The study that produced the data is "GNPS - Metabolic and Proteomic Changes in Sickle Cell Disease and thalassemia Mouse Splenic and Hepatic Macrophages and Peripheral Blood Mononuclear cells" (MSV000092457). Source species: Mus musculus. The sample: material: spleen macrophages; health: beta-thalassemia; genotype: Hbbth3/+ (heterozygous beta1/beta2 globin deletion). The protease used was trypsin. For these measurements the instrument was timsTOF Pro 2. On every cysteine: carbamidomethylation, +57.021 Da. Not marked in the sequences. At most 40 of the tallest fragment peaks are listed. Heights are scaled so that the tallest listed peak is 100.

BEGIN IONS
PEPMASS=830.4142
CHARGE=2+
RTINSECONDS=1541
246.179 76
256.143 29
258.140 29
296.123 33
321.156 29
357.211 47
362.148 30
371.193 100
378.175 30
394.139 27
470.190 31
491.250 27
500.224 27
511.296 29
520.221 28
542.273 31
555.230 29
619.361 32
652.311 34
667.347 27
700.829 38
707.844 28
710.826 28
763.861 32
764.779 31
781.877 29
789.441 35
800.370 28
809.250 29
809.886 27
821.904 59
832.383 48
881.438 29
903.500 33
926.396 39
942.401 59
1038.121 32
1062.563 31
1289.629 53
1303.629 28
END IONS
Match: LQEEQENAPEFVKV
Est. probability: 60%
Could also be: -
Peaks accounted for: y2 246.18, y7 789.44, y8 903.50, y11 1289.63, b3 371.19, b4 500.22, b8 942.40, y12-H2O++ 700.83, parent-NH3++ 821.90